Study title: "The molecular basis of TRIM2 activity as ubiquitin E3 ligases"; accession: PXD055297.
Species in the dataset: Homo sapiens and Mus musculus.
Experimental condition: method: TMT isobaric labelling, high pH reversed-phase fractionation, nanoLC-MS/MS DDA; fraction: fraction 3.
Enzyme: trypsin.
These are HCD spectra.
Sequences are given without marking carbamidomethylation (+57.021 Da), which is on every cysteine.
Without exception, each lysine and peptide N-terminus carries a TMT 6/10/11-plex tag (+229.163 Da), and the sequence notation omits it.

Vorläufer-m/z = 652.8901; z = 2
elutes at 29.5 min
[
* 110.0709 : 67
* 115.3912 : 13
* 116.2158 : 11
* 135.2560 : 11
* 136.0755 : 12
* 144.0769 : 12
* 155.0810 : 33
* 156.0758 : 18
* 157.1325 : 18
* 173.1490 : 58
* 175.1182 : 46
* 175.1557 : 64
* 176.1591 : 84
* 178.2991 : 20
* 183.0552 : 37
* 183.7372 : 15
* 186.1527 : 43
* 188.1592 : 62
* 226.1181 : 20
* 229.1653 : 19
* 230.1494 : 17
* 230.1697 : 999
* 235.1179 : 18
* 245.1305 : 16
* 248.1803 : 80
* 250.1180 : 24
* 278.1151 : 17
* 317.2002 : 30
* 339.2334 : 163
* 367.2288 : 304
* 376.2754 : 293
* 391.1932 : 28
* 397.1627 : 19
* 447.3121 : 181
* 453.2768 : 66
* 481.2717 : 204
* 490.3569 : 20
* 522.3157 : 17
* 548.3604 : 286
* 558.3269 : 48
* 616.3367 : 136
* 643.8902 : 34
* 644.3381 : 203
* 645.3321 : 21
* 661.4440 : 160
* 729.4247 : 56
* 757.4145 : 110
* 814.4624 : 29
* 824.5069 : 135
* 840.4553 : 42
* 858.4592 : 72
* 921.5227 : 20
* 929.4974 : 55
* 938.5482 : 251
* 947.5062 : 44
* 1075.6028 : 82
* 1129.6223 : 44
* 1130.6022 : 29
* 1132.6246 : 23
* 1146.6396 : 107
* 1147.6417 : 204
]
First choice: HNYLTAK (prob. 0.99)
PTMs: only the fixed ones; Calculated monoisotopic mass: 1303.7654 Da; Error: +0.2 ppm; Share of listed intensity explained: 73%; Cleavages seen: 6 of 6; Order taken from the database: none
Labelled peaks: 376.2754 -> y1 | 447.3121 -> y2 | 548.3604 -> y3 | 661.4440 -> y4 | 824.5069 -> y5 | 938.5482 -> y6 | 367.2288 -> b1 | 481.2717 -> b2 | 644.3381 -> b3 | 757.4145 -> b4 | 858.4592 -> b5 | 929.4974 -> b6 | 921.5227 -> y6-NH3 | 840.4553 -> b5-H2O | 339.2334 -> a1 | 453.2768 -> a2 | 616.3367 -> a3 | 729.4247 -> a4 | 643.8902 -> precursor-H2O^2 | 250.1180 -> internal NY-CO | 278.1151 -> internal NY | 110.0709 -> imm. H | 136.0755 -> imm. Y | 230.1697 -> intact tag